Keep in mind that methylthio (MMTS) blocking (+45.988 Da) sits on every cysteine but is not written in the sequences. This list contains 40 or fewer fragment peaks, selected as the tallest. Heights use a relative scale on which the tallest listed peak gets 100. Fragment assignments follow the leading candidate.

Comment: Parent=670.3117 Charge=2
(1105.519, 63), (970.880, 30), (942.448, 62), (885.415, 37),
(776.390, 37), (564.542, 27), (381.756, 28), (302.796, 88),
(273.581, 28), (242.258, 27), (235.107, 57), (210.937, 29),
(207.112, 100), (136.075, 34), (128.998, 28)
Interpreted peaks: y7 885.415 | y8 942.448 | y9 1105.519 | b2 235.107 | a2 207.112 | imm. Y 136.075
Sequence: SFYGSTLFLCR [90%]
Modifications: only the fixed ones; Formula: C61H90N14O16S2; Matched intensity: 52%; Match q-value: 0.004; Protein match: Fatty acid synthase (FASN, P49327); Residues: 1394-1404

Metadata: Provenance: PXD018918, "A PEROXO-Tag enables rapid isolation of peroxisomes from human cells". The sample material stems from Homo sapiens. Enzyme used for proteolysis: trypsin. Measurements were performed with Q Exactive HF-X as the instrument.